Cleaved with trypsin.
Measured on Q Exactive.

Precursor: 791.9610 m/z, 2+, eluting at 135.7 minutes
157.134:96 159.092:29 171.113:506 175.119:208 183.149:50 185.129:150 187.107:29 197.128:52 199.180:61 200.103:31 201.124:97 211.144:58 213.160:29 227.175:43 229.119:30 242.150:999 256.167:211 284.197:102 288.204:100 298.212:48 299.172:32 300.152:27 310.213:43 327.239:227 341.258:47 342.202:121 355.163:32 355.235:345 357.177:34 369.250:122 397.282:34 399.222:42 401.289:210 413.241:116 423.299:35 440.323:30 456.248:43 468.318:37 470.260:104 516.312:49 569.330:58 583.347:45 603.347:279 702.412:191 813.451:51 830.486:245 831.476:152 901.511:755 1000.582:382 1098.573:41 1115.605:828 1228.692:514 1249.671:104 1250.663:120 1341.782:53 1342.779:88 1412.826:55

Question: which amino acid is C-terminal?
Arginine, R.

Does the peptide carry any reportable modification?
No.

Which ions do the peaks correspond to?
mz,ion
175.119,y(1) +R
288.204,y(2) +I
401.289,y(3) +I
516.312,y(4) +D
603.347,y(5) +S
702.412,y(6) +V
901.511,y(8) +AQ
1000.582,y(9) +V
1115.605,y(10) +D
1228.692,y(11) +L
1341.782,y(12) +L
1412.826,y(13) +A
171.113,b(2) +VA
242.150,b(3) +A
355.235,b(4) +L
468.318,b(5) +L
583.347,b(6) +D
813.451,y(7)-NH3
1098.573,y(10)-NH3
327.239,a(4)
440.323,a(5)
157.134,internal-AL-CO
185.129,internal-AL
187.107,internal-VS
199.180,internal-LL-CO
200.103,internal-AQ
201.124,internal-LD-CO
227.175,internal-LL
229.119,internal-LD
256.167,internal-AAL
298.212,internal-ALL
299.172,internal-VAQ
342.202,internal-LLD
369.250,internal-AALL
399.222,internal-LDVA
413.241,internal-ALLD

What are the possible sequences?
VAALLDVAQVSDIIR
Est. probability: 99%

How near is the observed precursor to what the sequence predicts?
The m/z should be 791.9618 in theory, so the error is -1.0 ppm.

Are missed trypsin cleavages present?
Zero.